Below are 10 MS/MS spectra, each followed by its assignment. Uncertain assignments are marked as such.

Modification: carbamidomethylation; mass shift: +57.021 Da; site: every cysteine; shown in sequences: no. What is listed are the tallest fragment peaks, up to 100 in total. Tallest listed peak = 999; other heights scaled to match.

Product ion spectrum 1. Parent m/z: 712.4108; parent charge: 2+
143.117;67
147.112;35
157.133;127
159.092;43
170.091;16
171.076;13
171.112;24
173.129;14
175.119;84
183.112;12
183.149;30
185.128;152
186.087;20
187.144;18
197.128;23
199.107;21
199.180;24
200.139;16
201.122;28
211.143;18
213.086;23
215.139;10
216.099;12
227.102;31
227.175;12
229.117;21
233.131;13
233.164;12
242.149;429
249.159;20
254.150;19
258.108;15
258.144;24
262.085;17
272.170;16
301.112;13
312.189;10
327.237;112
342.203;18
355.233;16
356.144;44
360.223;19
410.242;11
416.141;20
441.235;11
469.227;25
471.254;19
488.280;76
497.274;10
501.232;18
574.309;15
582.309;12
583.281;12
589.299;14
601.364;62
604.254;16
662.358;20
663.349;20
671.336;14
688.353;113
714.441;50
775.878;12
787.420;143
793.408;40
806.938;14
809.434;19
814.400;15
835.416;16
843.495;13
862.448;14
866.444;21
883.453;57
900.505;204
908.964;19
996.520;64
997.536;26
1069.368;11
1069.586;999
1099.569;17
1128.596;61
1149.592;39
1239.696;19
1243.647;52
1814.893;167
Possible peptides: {"AIGLPEELIQK[Formyl]GK": "85%", "none of these": "15%"}
Assignments: y9 1069.586, b3 242.149, b2 185.128, a2 157.133, a4 327.237, y4 488.280, internal IG-CO 143.117, y5 601.364, y6 714.441, internal PEE 356.144, y1 147.112, internal PE 227.102, internal LP-CO 183.149, internal LPEE 469.227, internal IG 171.112, internal LI-CO 199.180, internal PE-CO 199.107, y11 1239.696, y3 360.223, y4-NH3 471.254, internal LP 211.143, b4 355.233, y7 843.495, internal PEELI 582.309, internal LI 227.175

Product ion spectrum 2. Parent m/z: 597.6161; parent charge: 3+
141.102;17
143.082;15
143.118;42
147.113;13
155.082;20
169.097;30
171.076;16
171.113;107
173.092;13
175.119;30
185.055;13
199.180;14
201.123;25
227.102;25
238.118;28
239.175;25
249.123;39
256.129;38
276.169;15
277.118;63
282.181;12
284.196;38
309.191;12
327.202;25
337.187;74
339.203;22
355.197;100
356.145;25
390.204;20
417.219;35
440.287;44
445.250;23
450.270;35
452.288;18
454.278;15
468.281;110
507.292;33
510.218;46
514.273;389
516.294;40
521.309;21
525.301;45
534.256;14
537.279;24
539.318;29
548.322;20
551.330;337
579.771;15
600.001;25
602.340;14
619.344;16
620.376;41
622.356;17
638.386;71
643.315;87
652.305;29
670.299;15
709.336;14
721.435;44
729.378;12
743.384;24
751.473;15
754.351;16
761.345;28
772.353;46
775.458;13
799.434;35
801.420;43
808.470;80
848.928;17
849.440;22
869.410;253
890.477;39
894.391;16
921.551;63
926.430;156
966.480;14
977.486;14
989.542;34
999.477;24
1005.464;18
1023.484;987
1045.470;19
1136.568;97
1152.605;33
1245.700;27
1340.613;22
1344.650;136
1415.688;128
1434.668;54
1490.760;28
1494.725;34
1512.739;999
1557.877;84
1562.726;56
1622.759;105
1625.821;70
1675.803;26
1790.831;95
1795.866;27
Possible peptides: no peptide assigned

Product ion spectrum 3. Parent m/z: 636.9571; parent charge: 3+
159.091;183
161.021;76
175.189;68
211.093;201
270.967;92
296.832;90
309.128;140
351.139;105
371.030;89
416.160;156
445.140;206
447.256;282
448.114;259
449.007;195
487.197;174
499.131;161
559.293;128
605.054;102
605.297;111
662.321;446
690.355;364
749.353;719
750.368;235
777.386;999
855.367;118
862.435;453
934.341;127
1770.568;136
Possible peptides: {"[Delta:H(2)C(2)]-SCAAAGTECLISGWGNTK": "40%", "none of these": "60%"}
Assignments: y7 749.353, y8 862.435, y6 662.321, immonium W 159.091, b5 487.197, b4 416.160, b9 934.341, y5 605.297

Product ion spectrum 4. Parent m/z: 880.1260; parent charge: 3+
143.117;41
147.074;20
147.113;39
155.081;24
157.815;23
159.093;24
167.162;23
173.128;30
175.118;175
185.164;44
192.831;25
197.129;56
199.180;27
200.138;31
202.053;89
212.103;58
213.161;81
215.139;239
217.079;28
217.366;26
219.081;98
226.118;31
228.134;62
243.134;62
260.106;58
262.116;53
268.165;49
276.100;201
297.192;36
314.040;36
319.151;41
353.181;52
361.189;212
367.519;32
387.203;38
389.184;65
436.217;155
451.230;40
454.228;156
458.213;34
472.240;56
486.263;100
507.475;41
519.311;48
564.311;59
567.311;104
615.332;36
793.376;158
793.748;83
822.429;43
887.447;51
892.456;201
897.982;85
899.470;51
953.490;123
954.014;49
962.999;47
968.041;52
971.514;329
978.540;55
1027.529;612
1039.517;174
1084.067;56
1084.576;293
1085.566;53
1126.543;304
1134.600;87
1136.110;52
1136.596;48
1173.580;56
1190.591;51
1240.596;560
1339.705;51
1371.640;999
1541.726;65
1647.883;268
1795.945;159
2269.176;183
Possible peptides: unassigned

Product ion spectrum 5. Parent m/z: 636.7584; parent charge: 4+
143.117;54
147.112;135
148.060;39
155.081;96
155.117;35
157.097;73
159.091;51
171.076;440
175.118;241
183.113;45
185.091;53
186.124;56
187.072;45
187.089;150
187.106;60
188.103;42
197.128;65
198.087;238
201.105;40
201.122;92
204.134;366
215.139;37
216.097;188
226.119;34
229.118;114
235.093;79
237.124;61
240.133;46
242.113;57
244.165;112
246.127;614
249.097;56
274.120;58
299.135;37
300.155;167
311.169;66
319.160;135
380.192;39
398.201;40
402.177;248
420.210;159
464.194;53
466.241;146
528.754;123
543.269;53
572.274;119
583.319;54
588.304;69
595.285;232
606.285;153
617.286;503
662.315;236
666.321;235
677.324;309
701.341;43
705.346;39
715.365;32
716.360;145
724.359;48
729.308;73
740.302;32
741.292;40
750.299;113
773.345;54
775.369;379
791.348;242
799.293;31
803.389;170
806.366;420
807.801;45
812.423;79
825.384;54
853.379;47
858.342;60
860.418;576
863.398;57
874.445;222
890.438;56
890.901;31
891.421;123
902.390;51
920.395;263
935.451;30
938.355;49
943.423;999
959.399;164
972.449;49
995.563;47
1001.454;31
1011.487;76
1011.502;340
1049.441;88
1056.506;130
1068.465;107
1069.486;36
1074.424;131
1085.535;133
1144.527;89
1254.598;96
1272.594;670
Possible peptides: {"CLPGSGVCVDCQHN[Deamidated]TEGAHCER": "90%"}
Assignments: a2 246.127, y1 175.118, y8 959.399, y9 1074.424, y12++ 750.299, y6 729.308, y7 858.342, b2 274.120, y3 464.194, y13++ 807.801, y12-H2O++ 741.292, y13-NH3++ 799.293

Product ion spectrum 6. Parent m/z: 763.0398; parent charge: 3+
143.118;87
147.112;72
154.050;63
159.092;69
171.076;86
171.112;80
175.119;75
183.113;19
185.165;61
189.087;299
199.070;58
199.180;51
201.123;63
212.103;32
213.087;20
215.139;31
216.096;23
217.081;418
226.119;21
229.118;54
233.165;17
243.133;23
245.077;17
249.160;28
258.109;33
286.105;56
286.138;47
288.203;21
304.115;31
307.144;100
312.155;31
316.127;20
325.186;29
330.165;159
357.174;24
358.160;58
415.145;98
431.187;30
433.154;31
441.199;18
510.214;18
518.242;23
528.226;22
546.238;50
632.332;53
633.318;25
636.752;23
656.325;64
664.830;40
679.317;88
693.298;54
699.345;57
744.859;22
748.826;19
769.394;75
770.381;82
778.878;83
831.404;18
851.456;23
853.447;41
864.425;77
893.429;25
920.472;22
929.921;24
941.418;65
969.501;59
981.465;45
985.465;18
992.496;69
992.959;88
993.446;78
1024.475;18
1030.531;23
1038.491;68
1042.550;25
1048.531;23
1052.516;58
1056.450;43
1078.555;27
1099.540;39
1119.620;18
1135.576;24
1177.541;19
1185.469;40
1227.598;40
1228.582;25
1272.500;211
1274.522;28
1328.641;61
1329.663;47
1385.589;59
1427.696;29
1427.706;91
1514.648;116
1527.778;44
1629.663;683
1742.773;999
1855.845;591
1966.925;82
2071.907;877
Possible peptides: {"SSQQLWEVTEESLHSLQER with an M+1 precursor": "90%"}
Assignments: y12 1427.706, y13++ 778.878, y16-NH3 1966.925, y6 769.394, y1 175.119, y16++ 992.496, immonium W 159.092, y11 1328.641, y8 969.501, b3-NH3 286.105, y5 632.332, y11++ 664.830, y10 1227.598, b4 431.187

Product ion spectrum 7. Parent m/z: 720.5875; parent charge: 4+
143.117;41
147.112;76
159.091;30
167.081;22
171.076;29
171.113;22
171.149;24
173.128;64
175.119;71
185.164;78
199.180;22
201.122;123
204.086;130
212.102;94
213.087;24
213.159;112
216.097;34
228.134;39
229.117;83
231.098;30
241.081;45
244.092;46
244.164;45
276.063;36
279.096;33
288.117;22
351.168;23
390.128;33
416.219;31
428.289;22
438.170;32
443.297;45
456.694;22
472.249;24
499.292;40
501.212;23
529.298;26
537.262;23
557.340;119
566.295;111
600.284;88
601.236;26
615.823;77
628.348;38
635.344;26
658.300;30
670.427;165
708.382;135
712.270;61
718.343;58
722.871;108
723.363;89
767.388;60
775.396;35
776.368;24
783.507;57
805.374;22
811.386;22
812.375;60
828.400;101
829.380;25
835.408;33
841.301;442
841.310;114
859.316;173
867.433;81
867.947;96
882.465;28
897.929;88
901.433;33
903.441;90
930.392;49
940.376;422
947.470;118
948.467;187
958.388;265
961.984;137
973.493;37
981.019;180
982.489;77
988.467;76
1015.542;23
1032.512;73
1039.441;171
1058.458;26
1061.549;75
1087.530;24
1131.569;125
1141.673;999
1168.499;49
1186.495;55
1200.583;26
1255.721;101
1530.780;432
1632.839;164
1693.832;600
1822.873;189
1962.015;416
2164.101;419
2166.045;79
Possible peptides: {"EEYGHNEVVEYDCNPNFIINGPK[Methyl]K": "80%", "EEYGHNEVVEYDCNPNFIINGPKK[Methyl]": "5%", "none of these": "15%"}
The fragments leave the site open.
Assignments under the best match: y10 1141.673, y14 1693.832, y13 1530.780, b8-H2O 940.376, b8 958.388, y15 1822.873, b7 859.316, b9-H2O 1039.441, y6 670.427, y12++ 708.382, internal EV-CO 201.122, y5 557.340, b7-H2O 841.310, y11 1255.721, internal NP 212.102, internal EV 229.117, y1 147.112, b6-H2O 712.270, y7 783.507, b10 1186.495, b10-H2O 1168.499, a8 930.392, internal NE 244.092, b2-H2O 241.081, y4 443.297, internal IN 228.134, internal DC 276.063, internal NE-CO 216.097, internal YD 279.096, internal GHNE 438.170, a2 231.098

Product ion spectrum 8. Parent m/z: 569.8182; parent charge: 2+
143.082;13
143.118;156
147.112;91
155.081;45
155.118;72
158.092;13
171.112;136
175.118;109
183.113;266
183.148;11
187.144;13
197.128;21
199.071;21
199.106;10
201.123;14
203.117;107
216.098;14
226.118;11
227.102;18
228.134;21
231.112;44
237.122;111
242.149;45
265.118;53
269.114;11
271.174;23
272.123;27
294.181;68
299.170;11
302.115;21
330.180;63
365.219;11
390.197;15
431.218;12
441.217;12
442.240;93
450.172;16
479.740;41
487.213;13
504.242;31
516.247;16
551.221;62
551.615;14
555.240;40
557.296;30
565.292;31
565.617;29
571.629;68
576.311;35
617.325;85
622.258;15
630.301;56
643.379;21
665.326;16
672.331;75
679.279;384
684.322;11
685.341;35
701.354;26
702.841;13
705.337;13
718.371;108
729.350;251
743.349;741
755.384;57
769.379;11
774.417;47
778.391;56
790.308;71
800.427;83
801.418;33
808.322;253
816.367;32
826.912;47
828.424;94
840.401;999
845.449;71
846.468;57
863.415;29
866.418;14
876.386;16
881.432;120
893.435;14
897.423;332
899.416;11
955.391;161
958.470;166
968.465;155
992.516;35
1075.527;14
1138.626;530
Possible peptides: {"K[Methyl]IQASTMAFK": "40%", "none of these": "60%"}
Assignments: precursor 1138.626, b8-NH3 828.424, y1 147.112, b8 845.449, y2 294.181, y7 755.384, b7 774.417, b9 992.516, b6 643.379, y8-NH3 866.418, y3 365.219

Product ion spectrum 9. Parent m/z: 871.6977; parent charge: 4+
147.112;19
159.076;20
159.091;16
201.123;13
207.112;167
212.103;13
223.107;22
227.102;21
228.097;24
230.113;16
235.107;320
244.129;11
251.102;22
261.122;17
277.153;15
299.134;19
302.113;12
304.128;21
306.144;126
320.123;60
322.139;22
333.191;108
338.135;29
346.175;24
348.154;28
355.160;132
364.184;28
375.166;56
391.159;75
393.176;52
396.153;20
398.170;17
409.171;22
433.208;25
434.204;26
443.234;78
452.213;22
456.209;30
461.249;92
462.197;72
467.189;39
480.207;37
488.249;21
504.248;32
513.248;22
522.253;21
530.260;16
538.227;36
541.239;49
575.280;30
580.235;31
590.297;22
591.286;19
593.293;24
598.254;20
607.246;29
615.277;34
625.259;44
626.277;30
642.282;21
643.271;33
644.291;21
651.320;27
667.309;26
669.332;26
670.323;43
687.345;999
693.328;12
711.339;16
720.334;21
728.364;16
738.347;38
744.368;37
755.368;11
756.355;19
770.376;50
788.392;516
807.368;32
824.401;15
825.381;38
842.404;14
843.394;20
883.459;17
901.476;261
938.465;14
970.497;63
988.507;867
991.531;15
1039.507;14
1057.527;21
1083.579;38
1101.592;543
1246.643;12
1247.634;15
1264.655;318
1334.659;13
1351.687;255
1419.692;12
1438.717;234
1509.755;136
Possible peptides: not identified

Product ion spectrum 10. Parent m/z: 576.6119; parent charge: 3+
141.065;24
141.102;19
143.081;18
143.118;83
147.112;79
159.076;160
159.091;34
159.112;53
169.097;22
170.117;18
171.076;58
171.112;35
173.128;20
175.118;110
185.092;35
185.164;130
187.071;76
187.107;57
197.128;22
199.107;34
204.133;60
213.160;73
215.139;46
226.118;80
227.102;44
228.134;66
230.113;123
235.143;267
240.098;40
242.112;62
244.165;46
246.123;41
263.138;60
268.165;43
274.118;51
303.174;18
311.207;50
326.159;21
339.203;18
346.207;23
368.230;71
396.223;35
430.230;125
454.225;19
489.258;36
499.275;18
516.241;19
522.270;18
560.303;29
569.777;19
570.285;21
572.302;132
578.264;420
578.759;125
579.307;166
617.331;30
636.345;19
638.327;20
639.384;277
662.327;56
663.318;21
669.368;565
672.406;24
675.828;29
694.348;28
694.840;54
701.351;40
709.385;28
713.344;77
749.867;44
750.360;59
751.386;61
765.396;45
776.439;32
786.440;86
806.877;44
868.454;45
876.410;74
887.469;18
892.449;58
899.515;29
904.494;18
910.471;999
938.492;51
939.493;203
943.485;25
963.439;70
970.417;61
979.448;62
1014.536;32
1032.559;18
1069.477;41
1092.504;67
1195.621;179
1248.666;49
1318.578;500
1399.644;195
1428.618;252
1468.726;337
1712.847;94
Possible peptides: {"TGAVGSYIYDRDPEGK": "90%"}
Assignments: y12 1399.644, b2 159.076, y4 430.230, b3 230.113, y1 147.112, y8 979.448, y2 204.133, y2-NH3 187.107, y13++ 749.867, y6 701.351, b2-H2O 141.065

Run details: The sample material stems from Homo sapiens. Observational proteomic study comparing podocyte proteins in laser-microdissected glomeruli from kidney biopsies of adults with minimal change disease and primary focal segmental glomerulosclerosis against membranous nephropathy (proteinuric control) and time-zero kidney transplant biopsies (nonproteinuric control). Each case was processed and analysed separately by label-free LC-MS/MS. Digestion protease: trypsin. MS used: Q Exactive.